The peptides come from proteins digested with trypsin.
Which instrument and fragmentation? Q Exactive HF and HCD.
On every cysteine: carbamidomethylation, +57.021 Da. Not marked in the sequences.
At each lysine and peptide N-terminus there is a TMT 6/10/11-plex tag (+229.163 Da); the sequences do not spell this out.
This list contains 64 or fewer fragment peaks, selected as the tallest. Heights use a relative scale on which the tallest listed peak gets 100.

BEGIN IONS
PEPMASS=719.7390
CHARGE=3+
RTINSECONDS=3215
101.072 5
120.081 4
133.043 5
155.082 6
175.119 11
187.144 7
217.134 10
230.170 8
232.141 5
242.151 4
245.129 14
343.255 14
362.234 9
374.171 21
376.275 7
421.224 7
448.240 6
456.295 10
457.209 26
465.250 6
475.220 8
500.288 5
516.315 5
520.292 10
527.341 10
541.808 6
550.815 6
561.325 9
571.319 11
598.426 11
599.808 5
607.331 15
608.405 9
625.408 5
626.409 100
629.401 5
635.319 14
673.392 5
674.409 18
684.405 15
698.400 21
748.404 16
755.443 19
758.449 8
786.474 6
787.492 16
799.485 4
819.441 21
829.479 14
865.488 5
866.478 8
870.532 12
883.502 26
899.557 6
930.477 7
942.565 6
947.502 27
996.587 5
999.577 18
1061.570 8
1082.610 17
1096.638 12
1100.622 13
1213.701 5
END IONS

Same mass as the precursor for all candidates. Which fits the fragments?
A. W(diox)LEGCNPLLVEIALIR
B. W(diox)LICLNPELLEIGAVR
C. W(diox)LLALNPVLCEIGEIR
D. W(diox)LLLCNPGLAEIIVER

D

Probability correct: 90%
Fragment assignments:
ion	m/z
immonium C(cam)	133.043
y1	175.119
intact tag	230.170
b1	448.240
y4	516.315
b2	561.325
y5	629.401
b3	674.409
y6	758.449
b4	787.492
y7	829.479
y8	942.565
y9	999.577
b6	1061.570
y10	1096.638